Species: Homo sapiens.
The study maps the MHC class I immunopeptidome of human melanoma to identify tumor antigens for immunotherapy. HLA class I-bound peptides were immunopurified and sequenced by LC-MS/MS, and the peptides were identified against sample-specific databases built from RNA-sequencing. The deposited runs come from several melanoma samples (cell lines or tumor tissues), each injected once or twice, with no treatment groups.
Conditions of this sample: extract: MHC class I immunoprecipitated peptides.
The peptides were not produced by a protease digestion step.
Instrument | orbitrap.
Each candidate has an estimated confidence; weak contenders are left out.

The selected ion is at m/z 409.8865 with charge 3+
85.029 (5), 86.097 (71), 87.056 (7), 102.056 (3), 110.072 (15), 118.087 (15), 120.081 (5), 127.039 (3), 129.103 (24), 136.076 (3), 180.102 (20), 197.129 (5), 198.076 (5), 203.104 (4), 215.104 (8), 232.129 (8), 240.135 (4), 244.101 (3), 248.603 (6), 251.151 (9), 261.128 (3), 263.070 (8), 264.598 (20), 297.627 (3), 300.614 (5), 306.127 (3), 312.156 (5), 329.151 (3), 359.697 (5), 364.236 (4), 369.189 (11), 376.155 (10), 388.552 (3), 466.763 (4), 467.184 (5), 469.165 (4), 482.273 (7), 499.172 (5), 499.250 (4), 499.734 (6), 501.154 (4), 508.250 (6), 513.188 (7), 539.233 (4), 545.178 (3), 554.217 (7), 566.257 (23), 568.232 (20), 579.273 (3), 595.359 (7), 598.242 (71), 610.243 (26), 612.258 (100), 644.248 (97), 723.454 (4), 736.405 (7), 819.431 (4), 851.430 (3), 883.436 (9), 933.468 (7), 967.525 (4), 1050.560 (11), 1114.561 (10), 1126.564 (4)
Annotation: {"imm(L/I)": 86.097, "y1": 118.087, "imm(H)": 110.072, "y9-CH4SO": 1050.560, "y3": 369.189, "b3": 376.155, "y9": 1114.561, "y2": 232.129, "y2-NH3": 215.104, "y4": 482.273, "y5": 595.359, "imm(N)": 87.056, "b2-CH4SO": 197.129, "b3-CH4SO": 312.156, "internal LLH": 364.236, "y6": 723.454, "y8": 967.525, "b2": 261.128, "imm(E)": 102.056, "p-CH4SO^3+": 388.552}
Call: LM(ox)DEKLLHNV
Estimated confidence: 0.99
PTMs: oxidation on M2; Molecular formula: C53H90N14O17S; Calculated monoisotopic mass: 1226.6329 Da; Share of listed intensity explained: 27%; Source protein: Microtubule-actin cross-linking factor 1, isoforms 1/2/3/4/5 (MACF1, Q9UPN3); Protein positions: 2359-2368; Organism: Homo sapiens